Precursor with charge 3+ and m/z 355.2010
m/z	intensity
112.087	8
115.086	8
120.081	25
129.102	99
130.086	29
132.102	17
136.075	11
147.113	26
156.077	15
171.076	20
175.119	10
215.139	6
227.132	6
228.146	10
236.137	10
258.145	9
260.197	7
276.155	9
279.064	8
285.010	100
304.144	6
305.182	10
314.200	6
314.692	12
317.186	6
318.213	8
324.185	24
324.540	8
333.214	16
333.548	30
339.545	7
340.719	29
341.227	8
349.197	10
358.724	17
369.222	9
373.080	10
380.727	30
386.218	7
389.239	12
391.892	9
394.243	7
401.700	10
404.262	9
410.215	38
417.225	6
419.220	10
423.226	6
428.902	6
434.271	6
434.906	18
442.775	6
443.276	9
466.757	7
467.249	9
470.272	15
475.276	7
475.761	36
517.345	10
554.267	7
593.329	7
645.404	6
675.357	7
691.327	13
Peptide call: RAKDGFLEK - 99%
Mods: none | Molecular formula: C47H78N14O14 | Calculated monoisotopic mass: 1062.5822 Da | Bonds covered: 5 of 8 | Taxon: Homo sapiens | Residues whose order the peaks leave open: R1-A2, K3-D4, G5-F6
What each peak is:
112.087	8	imm R-NH3
115.086	8	n/a
120.081	25	imm F
129.102	99	y1-H2O
130.086	29	y1-NH3
132.102	17	n/a
136.075	11	n/a
147.113	26	y1
156.077	15	n/a
171.076	20	n/a
175.119	10	n/a
215.139	6	n/a
227.132	6	b4-H2O²⁺
228.146	10	b2
236.137	10	b4²⁺
258.145	9	y2-H2O
260.197	7	n/a
276.155	9	y2
279.064	8	n/a
285.010	100	n/a
304.144	6	n/a
305.182	10	n/a
314.200	6	n/a
314.692	12	n/a
317.186	6	n/a
318.213	8	n/a
324.185	24	n/a
324.540	8	n/a
333.214	16	n/a
333.548	30	n/a
339.545	7	n/a
340.719	29	n/a
341.227	8	n/a
349.197	10	precursor-H2O³⁺
358.724	17	n/a
369.222	9	n/a
373.080	10	n/a
380.727	30	n/a
386.218	7	n/a
389.239	12	y3
391.892	9	n/a
394.243	7	n/a
401.700	10	n/a
404.262	9	n/a
410.215	38	y7-NH3²⁺
417.225	6	n/a
419.220	10	n/a
423.226	6	n/a
428.902	6	n/a
434.271	6	n/a
434.906	18	n/a
442.775	6	n/a
443.276	9	n/a
466.757	7	n/a
467.249	9	n/a
470.272	15	n/a
475.276	7	n/a
475.761	36	n/a
517.345	10	n/a
554.267	7	n/a
593.329	7	y5
645.404	6	n/a
675.357	7	b6
691.327	13	y6-NH3

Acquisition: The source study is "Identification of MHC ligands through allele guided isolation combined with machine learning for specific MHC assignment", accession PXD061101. The sample was prepared from Homo sapiens. Experimental condition: strain: LP-1; material: cell line MHC class I immunopeptides; extract: 35% acetonitrile C18 elution. No protease digestion was performed before the peptides were measured. The instrument in this experiment was Q Exactive; ions were fragmented by HCD.